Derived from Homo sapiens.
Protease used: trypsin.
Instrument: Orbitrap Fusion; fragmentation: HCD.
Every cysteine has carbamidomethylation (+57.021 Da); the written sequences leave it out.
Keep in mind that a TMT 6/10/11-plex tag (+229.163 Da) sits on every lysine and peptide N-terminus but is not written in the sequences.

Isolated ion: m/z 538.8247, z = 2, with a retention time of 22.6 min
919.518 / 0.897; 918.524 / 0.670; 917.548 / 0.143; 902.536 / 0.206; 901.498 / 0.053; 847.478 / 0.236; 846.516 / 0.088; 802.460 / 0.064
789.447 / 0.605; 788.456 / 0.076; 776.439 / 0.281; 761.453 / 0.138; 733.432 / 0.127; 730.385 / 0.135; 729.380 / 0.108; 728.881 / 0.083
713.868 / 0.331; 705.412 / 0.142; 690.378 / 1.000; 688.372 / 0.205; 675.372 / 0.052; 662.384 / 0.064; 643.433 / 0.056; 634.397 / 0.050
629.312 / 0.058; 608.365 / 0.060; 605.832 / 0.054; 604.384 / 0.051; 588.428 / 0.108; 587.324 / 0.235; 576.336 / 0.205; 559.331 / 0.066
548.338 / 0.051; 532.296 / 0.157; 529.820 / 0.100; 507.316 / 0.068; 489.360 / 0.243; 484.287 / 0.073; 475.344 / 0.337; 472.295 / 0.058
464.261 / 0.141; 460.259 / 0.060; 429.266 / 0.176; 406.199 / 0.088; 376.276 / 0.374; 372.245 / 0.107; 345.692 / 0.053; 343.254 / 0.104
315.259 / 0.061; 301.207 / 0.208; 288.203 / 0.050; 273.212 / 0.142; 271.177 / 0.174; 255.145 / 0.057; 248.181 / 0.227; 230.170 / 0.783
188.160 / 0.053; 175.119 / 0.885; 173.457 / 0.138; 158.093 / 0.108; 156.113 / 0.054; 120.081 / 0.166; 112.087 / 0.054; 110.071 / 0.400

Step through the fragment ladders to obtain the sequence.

The precursor has m/z 538.8247 and charge 2+, which gives a neutral mass of 1075.635 Da.

y series | from C-terminus | start H2O + H+ (19.018):
y1 175.119: +156.101 = R
y2 288.203: +113.084 = L/I
y(n) 705.412: +417.209 = a stretch that the mass alone does not identify
y(n) 776.439: +71.027 = A
Subtract the last y ion from the whole peptide (MH+): 300.20 = A with the terminal +229.16

b series, reading in from the N-terminus, initial value a proton (1.007):
b1 301.207: +300.200 = A with the terminal +229.16
b2 372.245: +71.038 = A
b3 429.266: +57.021 = G
b4 576.336: +147.070 = F
b5 690.378: +114.042 = N
b6 789.447: +99.069 = V
b7 902.536: +113.089 = L/I
Difference between MH+ less water and the last b ion: 156.10 = R

We match the spectrum to AAGFNVLR, calculated mass 1075.634 Da. Telling L from I takes more than these masses.

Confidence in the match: near certain, 99%
Annotated peaks: 175.119 y1, 288.203 y2, 705.412 y6, 776.439 y7, 301.207 b1, 372.245 b2, 429.266 b3, 576.336 b4, 690.378 b5, 789.447 b6, 902.536 b7, 158.093 y1-NH3, 271.177 y2-NH3, 484.287 y4-NH3, 688.372 y6-NH3, 273.212 a1, 548.338 a4, 662.384 a5, 761.453 a6, 529.820 parent-H2O(2+), 112.087 imm(R-NH3), 120.081 imm(F), 230.170 tag ion